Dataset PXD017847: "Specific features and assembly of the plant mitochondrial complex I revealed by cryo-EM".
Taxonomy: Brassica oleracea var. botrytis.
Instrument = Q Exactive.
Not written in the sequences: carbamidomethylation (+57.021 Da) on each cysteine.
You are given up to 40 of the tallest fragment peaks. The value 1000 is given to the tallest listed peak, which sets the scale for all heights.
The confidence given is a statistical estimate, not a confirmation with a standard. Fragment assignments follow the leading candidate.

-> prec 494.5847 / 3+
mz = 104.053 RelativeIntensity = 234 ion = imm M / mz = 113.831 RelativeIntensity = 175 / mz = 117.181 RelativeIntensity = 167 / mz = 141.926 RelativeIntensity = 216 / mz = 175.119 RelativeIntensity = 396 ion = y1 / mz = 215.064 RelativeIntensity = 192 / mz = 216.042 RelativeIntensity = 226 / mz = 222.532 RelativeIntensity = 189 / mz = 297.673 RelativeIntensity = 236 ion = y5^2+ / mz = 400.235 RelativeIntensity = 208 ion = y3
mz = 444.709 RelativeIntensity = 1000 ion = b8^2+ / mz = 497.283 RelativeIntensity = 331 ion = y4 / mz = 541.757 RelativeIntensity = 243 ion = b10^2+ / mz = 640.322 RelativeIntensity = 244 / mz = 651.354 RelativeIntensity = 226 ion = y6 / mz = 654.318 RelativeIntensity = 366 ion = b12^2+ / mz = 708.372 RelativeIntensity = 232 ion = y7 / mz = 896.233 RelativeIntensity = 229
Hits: {"RRENM[+15.9949]AGGPPPQR": "99%"}
Precursor error: +0.4 ppm